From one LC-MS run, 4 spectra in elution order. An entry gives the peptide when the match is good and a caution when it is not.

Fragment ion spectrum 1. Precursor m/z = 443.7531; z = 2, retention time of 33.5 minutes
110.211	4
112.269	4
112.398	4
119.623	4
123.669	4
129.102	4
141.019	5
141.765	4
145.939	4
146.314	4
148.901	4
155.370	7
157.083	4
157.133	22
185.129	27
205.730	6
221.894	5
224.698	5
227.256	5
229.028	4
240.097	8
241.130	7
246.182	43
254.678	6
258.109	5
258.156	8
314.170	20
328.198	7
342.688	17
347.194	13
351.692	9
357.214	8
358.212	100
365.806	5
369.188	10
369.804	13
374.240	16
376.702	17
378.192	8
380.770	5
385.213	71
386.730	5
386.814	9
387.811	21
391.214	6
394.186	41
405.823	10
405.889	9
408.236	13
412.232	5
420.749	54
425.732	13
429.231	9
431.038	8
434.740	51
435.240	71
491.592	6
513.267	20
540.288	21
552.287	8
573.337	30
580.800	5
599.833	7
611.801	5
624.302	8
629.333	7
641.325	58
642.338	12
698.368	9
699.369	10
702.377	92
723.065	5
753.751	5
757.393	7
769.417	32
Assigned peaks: y2 246.182 | y3 374.240 | y5 573.337 | y6 702.377 | y6^2 351.692 | y7^2 408.236 | b2 185.129 | b3 314.170 | b5 513.267 | b6 641.325 | b7 769.417 | b7^2 385.213 | y3-NH3 357.214 | y6-H2O^2 342.688 | b6-NH3 624.302 | b7-NH3^2 376.702 | a2 157.133 | prec-NH3^2 435.240 | int. EQ-H2O 240.097 | int. EQ 258.109 | int. AQK 328.198
Peptide: ALEQAQKV (85%)
PTMs: none
Formula: C38H67N11O13
Precursor mass error: -0.4 ppm

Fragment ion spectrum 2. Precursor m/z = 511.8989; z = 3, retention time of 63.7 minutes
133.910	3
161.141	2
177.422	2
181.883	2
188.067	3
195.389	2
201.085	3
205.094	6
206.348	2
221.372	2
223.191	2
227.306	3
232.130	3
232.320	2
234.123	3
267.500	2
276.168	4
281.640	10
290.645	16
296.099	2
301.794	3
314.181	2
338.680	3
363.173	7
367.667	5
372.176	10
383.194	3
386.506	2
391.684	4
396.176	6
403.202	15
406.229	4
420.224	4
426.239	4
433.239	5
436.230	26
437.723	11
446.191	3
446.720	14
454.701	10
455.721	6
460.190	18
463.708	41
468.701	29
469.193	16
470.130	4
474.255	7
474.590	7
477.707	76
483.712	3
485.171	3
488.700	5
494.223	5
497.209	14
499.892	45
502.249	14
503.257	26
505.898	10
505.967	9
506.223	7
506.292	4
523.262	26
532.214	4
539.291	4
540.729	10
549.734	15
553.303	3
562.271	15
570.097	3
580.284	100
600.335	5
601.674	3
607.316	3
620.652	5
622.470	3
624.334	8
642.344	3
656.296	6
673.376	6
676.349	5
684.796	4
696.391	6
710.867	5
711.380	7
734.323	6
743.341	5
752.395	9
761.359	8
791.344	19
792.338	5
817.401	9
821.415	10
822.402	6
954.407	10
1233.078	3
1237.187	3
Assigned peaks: y4 436.230 | y5 523.262 | y6 580.284 | y6^2 290.645 | y7 743.341 | y7^2 372.176 | b7 734.323 | b7^2 367.667 | b8 791.344 | b8^2 396.176 | b9 954.407 | b9^2 477.707 | b10^2 506.223 | b11^2 549.734 | b13^2 656.296 | y6-H2O 562.271 | y6-H2O^2 281.640 | y7-H2O^2 363.173 | y8-H2O^2 391.684 | b9-H2O^2 468.701 | b9-NH3^2 469.193 | b10-H2O^2 497.209 | b11-H2O^2 540.729 | a2 234.123 | prec-H2O^3 505.898
Peptide: NFRGGSDGYGSGRGF (90%)
PTMs: none
Formula: C65H92N22O22
Precursor mass error: -0.5 ppm

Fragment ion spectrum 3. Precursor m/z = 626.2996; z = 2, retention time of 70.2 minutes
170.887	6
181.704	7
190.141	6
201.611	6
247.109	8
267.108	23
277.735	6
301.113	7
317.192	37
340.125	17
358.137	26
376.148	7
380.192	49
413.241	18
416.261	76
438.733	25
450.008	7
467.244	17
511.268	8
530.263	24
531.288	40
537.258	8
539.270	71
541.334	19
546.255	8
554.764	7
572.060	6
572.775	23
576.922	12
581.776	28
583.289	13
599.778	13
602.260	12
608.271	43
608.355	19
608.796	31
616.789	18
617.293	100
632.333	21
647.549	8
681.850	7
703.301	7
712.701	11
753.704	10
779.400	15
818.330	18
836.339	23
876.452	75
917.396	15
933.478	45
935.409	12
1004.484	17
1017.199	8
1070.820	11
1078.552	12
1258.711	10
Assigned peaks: none
Peptide: not identified

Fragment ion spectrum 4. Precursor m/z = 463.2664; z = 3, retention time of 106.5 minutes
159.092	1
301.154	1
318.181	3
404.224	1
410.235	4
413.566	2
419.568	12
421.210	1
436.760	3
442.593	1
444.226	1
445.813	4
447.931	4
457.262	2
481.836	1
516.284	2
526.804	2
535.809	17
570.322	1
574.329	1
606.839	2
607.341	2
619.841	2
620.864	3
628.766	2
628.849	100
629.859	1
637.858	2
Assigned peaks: y2 318.181 | y4 516.284 | y10^2 637.858 | b7^2 436.760 | b9^2 535.809 | b10^2 628.849 | b9-H2O^2 526.804 | b10-H2O^2 619.841 | prec-H2O^3 457.262 | W immonium 159.092
Peptide: LPYRRSVPTWL (90%)
PTMs: none
Formula: C66H102N18O15
Precursor mass error: +0.1 ppm

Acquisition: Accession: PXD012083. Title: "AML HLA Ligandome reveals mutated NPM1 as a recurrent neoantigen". Taxon: Homo sapiens. Sample conditions: material: peripheral blood mononuclear cells; clinical group: acute myeloid leukemia; extract: HLA-bound peptides (immunoprecipitation). No protease digestion was performed before the peptides were measured. Spectra were acquired by CID fragmentation.